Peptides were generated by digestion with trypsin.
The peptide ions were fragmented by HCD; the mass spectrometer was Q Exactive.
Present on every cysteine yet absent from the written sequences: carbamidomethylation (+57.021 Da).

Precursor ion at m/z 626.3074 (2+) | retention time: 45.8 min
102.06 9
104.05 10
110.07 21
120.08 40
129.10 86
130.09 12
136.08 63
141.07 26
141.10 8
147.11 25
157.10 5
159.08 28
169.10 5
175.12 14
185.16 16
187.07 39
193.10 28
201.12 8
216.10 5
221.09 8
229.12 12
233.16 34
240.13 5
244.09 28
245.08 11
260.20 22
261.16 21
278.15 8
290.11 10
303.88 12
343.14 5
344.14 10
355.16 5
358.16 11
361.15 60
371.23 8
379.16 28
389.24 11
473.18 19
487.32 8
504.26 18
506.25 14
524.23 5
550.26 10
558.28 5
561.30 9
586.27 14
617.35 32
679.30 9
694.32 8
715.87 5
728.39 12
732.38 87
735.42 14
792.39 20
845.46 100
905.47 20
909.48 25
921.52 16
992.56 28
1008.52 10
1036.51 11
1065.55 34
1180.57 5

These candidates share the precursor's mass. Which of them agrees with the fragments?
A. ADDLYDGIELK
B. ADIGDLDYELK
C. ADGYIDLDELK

Answer: C

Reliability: 99%
Ions assigned:
- 102.06: imm(E)
- 129.10: y1-18
- 130.09: y1-17
- 136.08: imm(Y)
- 147.11: y1
- 159.08: a2
- 187.07: b2
- 193.10: GY-28 internal
- 201.12: ID-28 internal
- 216.10: a3
- 221.09: GY internal
- 229.12: ID internal
- 244.09: b3
- 245.08: DE internal
- 260.20: y2
- 344.14: DLD internal
- 358.16: LDE internal
- 371.23: y3-18
- 389.24: y3
- 473.18: DLDE internal
- 504.26: y4
- 617.35: y5
- 732.38: y6
- 845.46: y7
- 1008.52: y8
- 1065.55: y9
- 1180.57: y10